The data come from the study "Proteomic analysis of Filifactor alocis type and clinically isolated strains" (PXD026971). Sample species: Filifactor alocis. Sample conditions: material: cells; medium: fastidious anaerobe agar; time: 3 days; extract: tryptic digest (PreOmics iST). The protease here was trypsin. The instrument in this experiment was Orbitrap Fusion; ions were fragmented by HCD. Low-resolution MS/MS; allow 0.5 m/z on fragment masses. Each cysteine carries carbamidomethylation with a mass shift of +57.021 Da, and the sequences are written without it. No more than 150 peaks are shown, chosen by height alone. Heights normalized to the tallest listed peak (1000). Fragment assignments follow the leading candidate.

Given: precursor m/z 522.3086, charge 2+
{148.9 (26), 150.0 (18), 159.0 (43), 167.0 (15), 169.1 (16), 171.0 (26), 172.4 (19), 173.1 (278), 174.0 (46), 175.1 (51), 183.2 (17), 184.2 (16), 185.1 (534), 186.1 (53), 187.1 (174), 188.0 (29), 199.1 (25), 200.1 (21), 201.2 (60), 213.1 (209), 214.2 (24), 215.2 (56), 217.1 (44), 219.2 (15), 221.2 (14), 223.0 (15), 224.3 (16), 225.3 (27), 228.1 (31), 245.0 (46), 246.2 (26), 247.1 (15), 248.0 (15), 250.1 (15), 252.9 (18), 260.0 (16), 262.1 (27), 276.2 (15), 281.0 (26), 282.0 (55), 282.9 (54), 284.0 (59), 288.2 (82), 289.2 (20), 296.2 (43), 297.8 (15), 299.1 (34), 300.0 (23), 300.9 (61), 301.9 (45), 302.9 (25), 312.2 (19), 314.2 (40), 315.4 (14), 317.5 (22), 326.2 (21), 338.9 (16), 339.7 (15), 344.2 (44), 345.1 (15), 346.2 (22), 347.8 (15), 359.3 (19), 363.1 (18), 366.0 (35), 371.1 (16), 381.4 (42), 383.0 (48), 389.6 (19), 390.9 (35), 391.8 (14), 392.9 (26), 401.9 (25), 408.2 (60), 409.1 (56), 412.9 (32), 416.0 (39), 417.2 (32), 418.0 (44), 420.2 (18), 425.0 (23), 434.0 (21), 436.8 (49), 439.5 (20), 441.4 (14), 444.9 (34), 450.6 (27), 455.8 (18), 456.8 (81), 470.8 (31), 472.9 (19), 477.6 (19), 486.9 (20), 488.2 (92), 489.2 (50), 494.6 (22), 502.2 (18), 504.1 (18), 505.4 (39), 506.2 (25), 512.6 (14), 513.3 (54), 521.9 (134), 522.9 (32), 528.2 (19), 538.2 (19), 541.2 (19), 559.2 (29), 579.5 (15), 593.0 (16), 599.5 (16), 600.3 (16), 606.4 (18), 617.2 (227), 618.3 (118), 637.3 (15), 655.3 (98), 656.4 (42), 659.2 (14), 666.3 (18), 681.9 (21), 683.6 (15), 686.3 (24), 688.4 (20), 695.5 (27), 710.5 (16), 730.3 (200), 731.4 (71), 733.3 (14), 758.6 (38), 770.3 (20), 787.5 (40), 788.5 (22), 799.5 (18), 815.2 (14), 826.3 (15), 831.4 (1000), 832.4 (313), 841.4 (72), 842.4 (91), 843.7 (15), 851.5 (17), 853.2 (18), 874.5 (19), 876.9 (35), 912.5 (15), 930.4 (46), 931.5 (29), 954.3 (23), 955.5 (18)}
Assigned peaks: y_1 (175.1), y_2 (288.2), y_3 (417.2), y_4 (488.2), y_5 (617.2), y_6 (730.3), y_7 (831.4), y_8 (930.4), b_2 (213.1), b_3 (314.2), y_8-H2O 2+ (456.8), b_3-H2O (296.2), a_2 (185.1), y_5 iso1 (618.3), y_6 iso1 (731.4), y_7 iso1 (832.4), y_8 iso1 (931.5)
Best hit: LVTLEAELR, probability 0.99
Modifications: none
Molecular formula: C46H82N12O15
Precursor mass error: +0.4 ppm
Matched intensity: 43%
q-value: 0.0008
Measured neutral mass: 1042.603 Da
Residues whose order the peaks leave open: none